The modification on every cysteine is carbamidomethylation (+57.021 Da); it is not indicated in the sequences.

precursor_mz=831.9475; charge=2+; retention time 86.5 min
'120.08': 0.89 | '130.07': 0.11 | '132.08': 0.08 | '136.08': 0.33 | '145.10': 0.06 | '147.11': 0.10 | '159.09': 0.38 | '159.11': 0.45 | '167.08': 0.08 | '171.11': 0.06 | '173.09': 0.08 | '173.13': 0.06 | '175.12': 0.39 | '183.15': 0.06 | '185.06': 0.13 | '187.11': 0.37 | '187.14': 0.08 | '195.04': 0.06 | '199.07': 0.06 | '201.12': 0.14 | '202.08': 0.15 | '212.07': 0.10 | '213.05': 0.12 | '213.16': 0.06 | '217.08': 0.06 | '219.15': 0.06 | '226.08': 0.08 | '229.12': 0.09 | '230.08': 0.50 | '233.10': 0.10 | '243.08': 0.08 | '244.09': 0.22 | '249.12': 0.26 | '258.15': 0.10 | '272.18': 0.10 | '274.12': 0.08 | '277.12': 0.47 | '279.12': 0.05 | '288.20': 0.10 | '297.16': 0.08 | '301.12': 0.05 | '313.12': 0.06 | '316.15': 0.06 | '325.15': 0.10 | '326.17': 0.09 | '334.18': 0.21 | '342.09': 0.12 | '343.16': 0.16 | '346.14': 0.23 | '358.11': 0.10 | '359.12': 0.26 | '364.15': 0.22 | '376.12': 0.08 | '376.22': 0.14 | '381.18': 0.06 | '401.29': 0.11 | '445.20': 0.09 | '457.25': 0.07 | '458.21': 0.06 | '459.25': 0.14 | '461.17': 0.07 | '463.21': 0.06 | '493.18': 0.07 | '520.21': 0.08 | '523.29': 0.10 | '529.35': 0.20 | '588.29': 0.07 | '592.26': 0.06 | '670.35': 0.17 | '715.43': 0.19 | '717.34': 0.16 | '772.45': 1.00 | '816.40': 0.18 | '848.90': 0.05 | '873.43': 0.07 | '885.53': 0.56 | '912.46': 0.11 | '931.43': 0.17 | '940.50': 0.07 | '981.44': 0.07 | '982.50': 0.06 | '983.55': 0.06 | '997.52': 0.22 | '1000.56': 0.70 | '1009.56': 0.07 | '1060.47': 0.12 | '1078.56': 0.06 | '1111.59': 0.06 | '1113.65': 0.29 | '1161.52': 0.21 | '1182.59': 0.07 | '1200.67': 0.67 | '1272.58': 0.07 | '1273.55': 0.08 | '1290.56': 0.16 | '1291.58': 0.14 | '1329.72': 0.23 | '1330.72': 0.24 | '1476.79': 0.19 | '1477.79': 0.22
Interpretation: SVFESLDIGWQLLR
Match probability: 99%
Alternatives: -
Mods: none | Chemical formula: C77H119N19O22 | Intensity explained: 55% | Order taken from the database: S1-V2
Annotated peaks: 175.12 is y1; 288.20 is y2; 401.29 is y3; 529.35 is y4; 715.43 is y5; 772.45 is y6; 885.53 is y7; 1000.56 is y8; 1113.65 is y9; 1200.67 is y10; 1329.72 is y11; 1476.79 is y12; 187.11 is b2; 334.18 is b3; 463.21 is b4; 873.43 is b8-H2O; 159.11 is a2; 171.11 is internal-IG; 173.13 is internal-SL-CO; 199.07 is internal-ES-H2O; 201.12 is internal-SL; 217.08 is internal-ES; 229.12 is internal-LD; 249.12 is internal-FE-CO; 277.12 is internal-FE; 316.15 is internal-SLD; 346.14 is internal-FES-H2O; 364.15 is internal-FES; 120.08 is immonium F; 159.09 is immonium W; 1330.72 is y11 isotope; 1477.79 is y12 isotope

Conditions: The protease used was trypsin. Frag. method: HCD.